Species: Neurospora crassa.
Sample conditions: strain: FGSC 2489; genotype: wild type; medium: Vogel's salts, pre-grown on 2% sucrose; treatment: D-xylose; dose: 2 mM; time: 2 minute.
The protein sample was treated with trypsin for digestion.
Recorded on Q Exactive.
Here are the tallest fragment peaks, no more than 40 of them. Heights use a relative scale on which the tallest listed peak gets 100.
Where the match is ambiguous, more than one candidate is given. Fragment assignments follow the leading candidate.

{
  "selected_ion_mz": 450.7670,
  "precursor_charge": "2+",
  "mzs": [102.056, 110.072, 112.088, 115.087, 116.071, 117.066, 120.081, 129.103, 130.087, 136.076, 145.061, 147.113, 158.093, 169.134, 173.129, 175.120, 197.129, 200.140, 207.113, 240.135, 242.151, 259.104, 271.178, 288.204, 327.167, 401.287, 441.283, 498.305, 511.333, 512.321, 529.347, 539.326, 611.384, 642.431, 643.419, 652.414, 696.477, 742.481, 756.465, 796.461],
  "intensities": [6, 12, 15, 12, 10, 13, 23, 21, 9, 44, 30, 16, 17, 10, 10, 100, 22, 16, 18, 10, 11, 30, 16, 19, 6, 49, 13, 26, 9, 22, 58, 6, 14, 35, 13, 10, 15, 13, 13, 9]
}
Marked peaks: 175.120: y1 +R, 288.204: y2 +L, 401.287: y3 +L, 529.347: y4 +Q, 642.431: y5 +I, 145.061: b2 +SG, 259.104: b3 +N, 158.093: y1-NH3, 271.178: y2-NH3, 511.333: y4-H2O, 512.321: y4-NH3, 117.066: a2, 242.151: IQ internal, 112.088: immonium R-NH3
Best match: SGNIQLLR
Confidence: 0.99
Modifications: none
Mass error: +0.6 ppm
Matched intensity: 53%
Bonds covered: 6 of 7
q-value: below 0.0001
Protein's organism: Neurospora crassa
Order not shown by the fragments: S1-G2